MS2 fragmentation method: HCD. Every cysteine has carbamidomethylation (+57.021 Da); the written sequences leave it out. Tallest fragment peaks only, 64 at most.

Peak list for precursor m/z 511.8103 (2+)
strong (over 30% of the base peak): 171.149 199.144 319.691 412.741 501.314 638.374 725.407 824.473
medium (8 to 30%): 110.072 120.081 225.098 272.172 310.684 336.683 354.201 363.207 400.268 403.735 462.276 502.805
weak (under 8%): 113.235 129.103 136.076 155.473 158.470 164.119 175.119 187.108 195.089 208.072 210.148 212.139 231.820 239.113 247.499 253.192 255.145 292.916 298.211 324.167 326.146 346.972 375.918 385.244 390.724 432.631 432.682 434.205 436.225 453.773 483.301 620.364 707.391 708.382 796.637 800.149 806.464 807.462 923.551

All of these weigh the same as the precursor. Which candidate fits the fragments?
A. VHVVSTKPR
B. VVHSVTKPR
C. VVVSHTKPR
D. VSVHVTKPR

Option C, VVVSHTKPR. Matched ions (b and y): 6 for A, 9 for B, 15 for C and 7 for D.

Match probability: 0.99
Ion assignments: 175.119: y1, 272.172: y2, 400.268: y3, 501.314: y4, 638.374: y5, 319.691: y5++, 725.407: y6, 363.207: y6++, 824.473: y7, 412.741: y7++, 923.551: y8, 462.276: y8++, 199.144: b2, 298.211: b3, 385.244: b4, 255.145: y2-NH3, 483.301: y4-H2O, 620.364: y5-H2O, 310.684: y5-H2O++, 707.391: y6-H2O, 708.382: y6-NH3, 354.201: y6-H2O++, 806.464: y7-H2O, 403.735: y7-H2O++, 171.149: a2, 502.805: precursor-H2O++, 187.108: internal-VS, 225.098: internal-SH, 239.113: internal-HT, 324.167: internal-VSH, 326.146: internal-SHT, 110.072: imm. H, 807.462: y7-H2O 13C